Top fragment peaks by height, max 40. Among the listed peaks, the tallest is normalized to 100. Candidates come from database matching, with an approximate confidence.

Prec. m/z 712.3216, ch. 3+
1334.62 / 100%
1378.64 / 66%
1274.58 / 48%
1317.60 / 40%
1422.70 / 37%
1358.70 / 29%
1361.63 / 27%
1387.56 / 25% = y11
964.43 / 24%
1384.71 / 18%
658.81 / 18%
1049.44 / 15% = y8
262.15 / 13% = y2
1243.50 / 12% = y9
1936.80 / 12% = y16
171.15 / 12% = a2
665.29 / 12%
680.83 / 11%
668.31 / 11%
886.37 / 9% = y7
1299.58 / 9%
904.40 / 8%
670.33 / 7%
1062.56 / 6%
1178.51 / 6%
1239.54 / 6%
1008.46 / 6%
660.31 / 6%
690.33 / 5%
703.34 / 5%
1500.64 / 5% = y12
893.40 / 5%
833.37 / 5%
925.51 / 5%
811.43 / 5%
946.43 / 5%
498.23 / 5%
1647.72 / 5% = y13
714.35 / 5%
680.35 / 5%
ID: VVSSDFIGSH[+57.0215]YSC[+57.0215]VYDSR - 40%; else anything else - 60%

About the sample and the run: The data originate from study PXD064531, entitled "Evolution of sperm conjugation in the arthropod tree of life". Recorded for this sample: organism: Cuerna striata; material: spermatostyles (pooled from several males); extract: SDS-PAGE gel slice, in-gel tryptic digest; fraction: gel slice 2. The digesting enzyme was trypsin. Mass spectrometer: Orbitrap Fusion Lumos.